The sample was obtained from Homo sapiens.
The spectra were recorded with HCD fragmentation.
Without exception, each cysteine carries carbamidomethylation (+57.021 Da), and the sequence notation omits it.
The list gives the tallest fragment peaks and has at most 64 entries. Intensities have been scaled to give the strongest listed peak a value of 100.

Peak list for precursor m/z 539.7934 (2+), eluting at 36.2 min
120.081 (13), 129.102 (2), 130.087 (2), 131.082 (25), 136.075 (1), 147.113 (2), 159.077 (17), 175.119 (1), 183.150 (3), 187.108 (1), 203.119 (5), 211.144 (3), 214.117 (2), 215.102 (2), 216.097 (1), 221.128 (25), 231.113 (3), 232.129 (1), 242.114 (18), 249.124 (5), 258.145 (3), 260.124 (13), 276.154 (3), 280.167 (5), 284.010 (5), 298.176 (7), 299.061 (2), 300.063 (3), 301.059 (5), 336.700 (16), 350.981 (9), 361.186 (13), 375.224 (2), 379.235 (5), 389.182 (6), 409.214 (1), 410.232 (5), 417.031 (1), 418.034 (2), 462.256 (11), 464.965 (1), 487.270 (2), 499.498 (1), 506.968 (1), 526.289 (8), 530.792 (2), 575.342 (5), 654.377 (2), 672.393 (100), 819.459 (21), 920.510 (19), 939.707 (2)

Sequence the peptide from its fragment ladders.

The precursor appears at m/z 539.7934 with charge 2+; its neutral mass is 1077.572 Da.

Reading from the C-terminal end, the y series starts at water plus a proton (19.018):
y1 147.113: +128.095 = K
y2 276.154: +129.041 = a mass that would fit E
y3 375.224: +99.070 = V
y4 462.256: +87.032 = S
y5 575.342: +113.086 = L/I
y6 672.393: +97.051 = P
y7 819.459: +147.066 = F
y8 920.510: +101.051 = T
MH+ minus the last y ion: 158.07 = perhaps A + S, or G + T (order unknown)

The b ladder begins at 1.007 (a proton) and is read from the N-terminus:
b2 159.077: +158.070 = perhaps A + S, or G + T (order unknown)
b3 260.124: +101.047 = T

Together the steps give [158.070]TFPLSV[129.041]K, with each open stretch written as its mass. Mass does not tell L from I, so L stands for either.

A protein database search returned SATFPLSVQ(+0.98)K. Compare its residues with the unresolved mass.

The gap of 158.070 is SA, calculated 158.069.
The gap of 129.041 is Q(+0.98), calculated 129.043.
Whole peptide: calculated 1077.571 Da, measured 1077.572.

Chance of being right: 0.99
What each peak is: y(6) at 672.393; internal-TF-CO at 221.128; a(2) at 131.082; y(7) at 819.459; y(8) at 920.510; b(3)-H2O at 242.114; b(2) at 159.077; y(6)++ at 336.700; b(3) at 260.124; immonium F at 120.081; y(4) at 462.256; internal-PLSVQ(+0.98) at 526.289; internal-PLS at 298.176; b(4)-H2O at 389.182; y(7)++ at 410.232; y(5) at 575.342; internal-TF at 249.124; internal-PLS-H2O at 280.167; y(2)-H2O at 258.145; internal-PL at 211.144; internal-PL-CO at 183.150; y(2) at 276.154; internal-TF-H2O at 231.113; y(1)-H2O at 129.102; y(1) at 147.113; y(1)-NH3 at 130.087; y(3) at 375.224; parent-H2O++ at 530.792; y(6)-H2O at 654.377; y(9)-H2O++ at 487.270; internal-SV at 187.108; a(3) at 232.129